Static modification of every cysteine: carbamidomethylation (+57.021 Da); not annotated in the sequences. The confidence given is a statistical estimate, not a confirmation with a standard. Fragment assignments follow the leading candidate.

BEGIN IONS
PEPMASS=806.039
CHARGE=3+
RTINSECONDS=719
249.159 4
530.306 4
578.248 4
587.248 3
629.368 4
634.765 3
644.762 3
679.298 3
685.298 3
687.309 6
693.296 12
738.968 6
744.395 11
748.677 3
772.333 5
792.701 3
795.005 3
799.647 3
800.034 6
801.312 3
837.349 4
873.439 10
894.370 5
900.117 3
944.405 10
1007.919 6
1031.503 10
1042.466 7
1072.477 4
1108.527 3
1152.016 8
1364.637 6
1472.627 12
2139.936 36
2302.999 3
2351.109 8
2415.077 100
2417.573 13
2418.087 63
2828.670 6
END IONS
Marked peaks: y4 at 530.31; y5 at 629.37; y6 at 744.40; y7 at 873.44; y9 at 1031.50; y20 at 2139.94; y21 at 2303.00; y21 2+ at 1152.02; b5 at 578.25; b13 2+ at 693.30; b14 at 1472.63; b15 2+ at 772.33; b17 2+ at 894.37; b19 2+ at 1007.92; b12-H2O 2+ at 634.77; a2 at 249.16; precursor-H2O 3+ at 800.03
ID: IYGEN[+0.9840]GSKSM[+15.9949]SDVSAEDVQNLR, probability 0.85
Mods: deamidation on N5 and oxidation on M10 | Theoretical neutral mass: 2415.0860 Da | Matched intensity: 35% | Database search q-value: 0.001 | Observed mass: 2415.095 Da

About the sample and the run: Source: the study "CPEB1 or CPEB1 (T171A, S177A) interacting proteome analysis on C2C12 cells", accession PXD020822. The sample comes from Mus musculus. The sample: strain: C2C12; material: myoblast cells; treatment: mVenus antibody immunoprecipitation; time: 48 hours after transfection; medium: DMEM with 10% fetal bovine serum. Proteins were subjected to digestion with trypsin. The instrument was timsTOF Pro.